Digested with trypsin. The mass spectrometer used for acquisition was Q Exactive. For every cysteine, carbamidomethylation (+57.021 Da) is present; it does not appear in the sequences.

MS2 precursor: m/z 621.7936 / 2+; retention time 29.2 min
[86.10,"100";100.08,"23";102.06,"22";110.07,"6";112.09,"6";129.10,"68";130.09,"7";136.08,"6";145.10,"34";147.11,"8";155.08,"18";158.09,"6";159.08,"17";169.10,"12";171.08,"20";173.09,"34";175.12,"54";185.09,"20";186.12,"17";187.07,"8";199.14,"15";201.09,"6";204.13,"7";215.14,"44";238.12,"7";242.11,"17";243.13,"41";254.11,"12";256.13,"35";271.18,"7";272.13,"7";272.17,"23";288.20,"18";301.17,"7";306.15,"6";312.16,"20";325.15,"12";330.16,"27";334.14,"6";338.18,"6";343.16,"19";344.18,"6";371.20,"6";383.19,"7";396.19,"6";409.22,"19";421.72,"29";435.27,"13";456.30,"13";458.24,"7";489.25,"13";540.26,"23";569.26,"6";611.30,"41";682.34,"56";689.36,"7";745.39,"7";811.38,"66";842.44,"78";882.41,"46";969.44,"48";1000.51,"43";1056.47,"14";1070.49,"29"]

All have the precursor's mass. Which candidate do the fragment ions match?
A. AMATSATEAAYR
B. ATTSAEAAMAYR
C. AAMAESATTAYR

Result: B, ATTSAEAAMAYR.

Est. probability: 99%
Peak identities: y7 at 811.38; y6 at 682.34; y1 at 175.12; y9 at 969.44; y8 at 882.41; y5 at 611.30; b3-H2O at 256.13; b2 at 173.09; a2 at 145.10; y10 at 1070.49; y4 at 540.26; imm. E at 102.06; y3 at 409.22; b4-H2O at 343.16; b2-H2O at 155.08; internal AEA-H2O at 254.11; internal AEA at 272.13; y1-NH3 at 158.09; imm. R-NH3 at 112.09; y2 at 338.18; imm. Y at 136.08
Likely also present: LESAPSSIGEPR (2+, m/z 621.82): y2 at 272.17; b3 at 330.16; y4 at 458.24; y7 at 745.39; y8 at 842.44; y10 at 1000.51